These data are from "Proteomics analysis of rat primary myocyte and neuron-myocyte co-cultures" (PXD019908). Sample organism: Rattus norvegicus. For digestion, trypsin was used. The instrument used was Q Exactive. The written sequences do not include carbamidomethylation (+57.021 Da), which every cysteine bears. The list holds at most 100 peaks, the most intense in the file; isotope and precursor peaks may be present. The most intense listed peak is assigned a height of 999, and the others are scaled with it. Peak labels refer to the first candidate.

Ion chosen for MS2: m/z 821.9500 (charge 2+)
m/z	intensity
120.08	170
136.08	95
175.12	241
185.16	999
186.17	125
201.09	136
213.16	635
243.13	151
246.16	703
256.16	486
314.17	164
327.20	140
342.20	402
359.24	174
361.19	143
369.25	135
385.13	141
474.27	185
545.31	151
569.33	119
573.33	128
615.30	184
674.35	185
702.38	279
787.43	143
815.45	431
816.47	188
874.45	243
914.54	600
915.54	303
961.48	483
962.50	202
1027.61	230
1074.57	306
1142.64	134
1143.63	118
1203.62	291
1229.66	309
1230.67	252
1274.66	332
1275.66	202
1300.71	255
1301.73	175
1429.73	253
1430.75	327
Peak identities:
256.16	b3
961.48	y9
1274.66	y12
1074.57	y10
1203.62	y11
874.45	y8
175.12	y1
1275.66	y12 iso1
474.27	y4
674.35	y6
359.24	y3
545.31	y5
787.43	y7
369.25	b4
569.33	b6
Matches:
1) AALLAELSSLEADALR: 99%
Mods: none; Formula: C71H123N19O25; Calculated mass: 1641.8938 Da; Mass error: -5.1 ppm; Matched intensity: 31%; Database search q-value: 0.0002; Measured neutral mass: 1641.885 Da